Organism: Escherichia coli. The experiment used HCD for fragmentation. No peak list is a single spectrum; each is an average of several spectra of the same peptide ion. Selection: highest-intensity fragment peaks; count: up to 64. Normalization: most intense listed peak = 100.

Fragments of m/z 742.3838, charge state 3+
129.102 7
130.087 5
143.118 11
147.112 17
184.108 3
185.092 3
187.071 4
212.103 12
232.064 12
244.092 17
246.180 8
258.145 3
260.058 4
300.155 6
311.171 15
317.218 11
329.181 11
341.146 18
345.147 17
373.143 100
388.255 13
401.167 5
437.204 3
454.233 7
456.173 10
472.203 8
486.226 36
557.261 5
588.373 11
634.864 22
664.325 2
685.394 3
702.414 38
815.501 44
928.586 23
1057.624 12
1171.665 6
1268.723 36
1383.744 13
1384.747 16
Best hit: E[Glu->pyro-Glu]M[Oxidation]LIADGIDPN[Deamidated]ELLNSLAAVK 99%
Modified residues: cyclisation to pyroglutamate on E1, oxidation on M2 and deamidation on N11; Formula: C97H161N23O34S; Monoisotopic mass: 2224.1297 Da; Matched intensity: 40%; Protein match: DNA-binding protein H-NS (hns, P0ACF8); Residues: 63-83; Order not fixed by the main ion series: E1-I8, D9-N11, S16-L17
Peak labels:
m/z 129.10: y1-H2O+
m/z 130.09: y1-NH3+
m/z 147.11: y1+
m/z 244.09: ADG internal
m/z 246.18: y2+
m/z 300.16: IAD internal
m/z 317.22: y3+
m/z 388.26: y4+
m/z 401.17: DGID internal
m/z 588.37: y6+
m/z 664.33: b7-CH4SO+
m/z 685.39: y7-NH3+
m/z 702.41: y7+
m/z 815.50: y8+
m/z 928.59: y9+
m/z 1057.62: y10+
m/z 1384.75: y13+